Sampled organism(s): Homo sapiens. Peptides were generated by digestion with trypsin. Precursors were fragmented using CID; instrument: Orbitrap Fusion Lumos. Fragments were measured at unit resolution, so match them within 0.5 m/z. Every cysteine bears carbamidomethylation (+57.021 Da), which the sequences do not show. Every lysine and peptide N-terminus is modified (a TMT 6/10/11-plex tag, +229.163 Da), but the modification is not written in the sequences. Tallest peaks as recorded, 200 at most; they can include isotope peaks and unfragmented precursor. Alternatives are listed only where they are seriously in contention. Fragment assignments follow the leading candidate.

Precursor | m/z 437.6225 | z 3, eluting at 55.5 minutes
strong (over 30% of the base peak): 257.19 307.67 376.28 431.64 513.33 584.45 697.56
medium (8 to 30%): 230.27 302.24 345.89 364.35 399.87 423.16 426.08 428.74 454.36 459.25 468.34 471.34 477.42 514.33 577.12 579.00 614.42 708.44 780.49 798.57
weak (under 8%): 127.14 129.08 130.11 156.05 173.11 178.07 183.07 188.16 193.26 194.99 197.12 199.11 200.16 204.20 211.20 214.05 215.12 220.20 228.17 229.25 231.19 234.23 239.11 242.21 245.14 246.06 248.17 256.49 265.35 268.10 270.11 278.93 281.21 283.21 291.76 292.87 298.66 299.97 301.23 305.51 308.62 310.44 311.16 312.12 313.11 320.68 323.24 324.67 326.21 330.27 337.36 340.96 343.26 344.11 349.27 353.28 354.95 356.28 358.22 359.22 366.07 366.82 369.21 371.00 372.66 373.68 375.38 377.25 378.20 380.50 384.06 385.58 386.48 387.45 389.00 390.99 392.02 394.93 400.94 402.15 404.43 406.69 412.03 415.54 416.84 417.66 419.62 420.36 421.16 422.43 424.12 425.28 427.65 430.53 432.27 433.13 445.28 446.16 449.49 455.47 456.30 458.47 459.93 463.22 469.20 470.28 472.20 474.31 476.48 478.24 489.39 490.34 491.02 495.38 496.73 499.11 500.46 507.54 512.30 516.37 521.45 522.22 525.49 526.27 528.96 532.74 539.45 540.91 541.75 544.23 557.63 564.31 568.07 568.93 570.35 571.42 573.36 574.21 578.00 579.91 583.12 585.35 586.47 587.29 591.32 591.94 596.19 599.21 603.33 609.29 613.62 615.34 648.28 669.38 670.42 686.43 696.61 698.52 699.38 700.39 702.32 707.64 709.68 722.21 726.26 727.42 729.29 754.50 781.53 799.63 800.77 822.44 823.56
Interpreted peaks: y2(2+) = 257.19 | y3(2+) = 307.67 | b1 = 358.22 | y4(2+) = 364.35 | y1 = 376.28 | y1 M+1 = 377.25 | b5(2+) = 399.87 | p-H2O(3+) = 431.64 | b2-NH3 = 454.36 | b2-NH3 M+1 = 455.47 | b6-H2O(2+) = 459.25 | b6(2+) or y6-H2O(2+) = 468.34 | b2 = 471.34 | b2 M+1 = 472.20 | y6(2+) = 477.42 | y2 = 513.33 | y2 M+1 = 514.33 | b3 = 584.45 | b3 M+1 = 585.35 | y3 = 614.42 | y3 M+1 = 615.34 | b4 = 697.56 | b4 M+1 = 698.52 | y4 = 727.42 | b5 = 798.57 | b5 M+1 = 799.63
Peptide call: QLLLTHK
Estimated confidence: uncertain, 50%
Other candidates: QLIITHK [uncertain, 50%]